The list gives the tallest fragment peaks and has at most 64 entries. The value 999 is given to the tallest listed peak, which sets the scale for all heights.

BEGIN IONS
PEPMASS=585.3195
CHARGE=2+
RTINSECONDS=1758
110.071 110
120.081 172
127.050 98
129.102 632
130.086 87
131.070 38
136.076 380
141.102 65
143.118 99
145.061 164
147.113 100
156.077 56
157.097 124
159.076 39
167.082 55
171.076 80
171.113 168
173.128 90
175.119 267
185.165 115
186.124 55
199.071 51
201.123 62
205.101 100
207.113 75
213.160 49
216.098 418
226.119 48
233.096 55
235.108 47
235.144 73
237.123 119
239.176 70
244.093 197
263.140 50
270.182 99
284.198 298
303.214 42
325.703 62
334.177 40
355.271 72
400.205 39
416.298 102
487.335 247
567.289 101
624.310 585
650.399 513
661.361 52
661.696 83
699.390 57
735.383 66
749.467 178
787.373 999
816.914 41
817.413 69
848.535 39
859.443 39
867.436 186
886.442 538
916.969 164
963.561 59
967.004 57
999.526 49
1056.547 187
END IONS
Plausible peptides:
* IGIVYGGTSFR (0.99)
Mods: none
Formula: C54H84N14O15
Theoretical neutral mass: 1168.6241 Da
Precursor error: +0.3 ppm
Backbone bonds with an ion: 7 of 10
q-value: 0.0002
Protein's organism: Drosophila melanogaster
Measured neutral mass: 1168.624 Da
Fragment annotation:
* 175.119 = y1
* 567.289 = y5
* 624.310 = y6
* 787.373 = y7
* 886.442 = y8
* 999.526 = y9
* 1056.547 = y10
* 171.113 = b2
* 284.198 = b3
* 143.118 = a2
* 159.076 = GT internal
* 185.165 = IV-CO internal
* 207.113 = SF-CO internal
* 213.160 = IV internal
* 216.098 = GGT internal
* 235.108 = SF internal
* 235.144 = VY-CO internal
* 263.140 = VY internal
* 270.182 = GIV internal
* 120.081 = F immonium
* 136.076 = Y immonium

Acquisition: The origin of the sample is Drosophila melanogaster. The protease here was trypsin. Run on Orbitrap Eclipse, fragmented with HCD.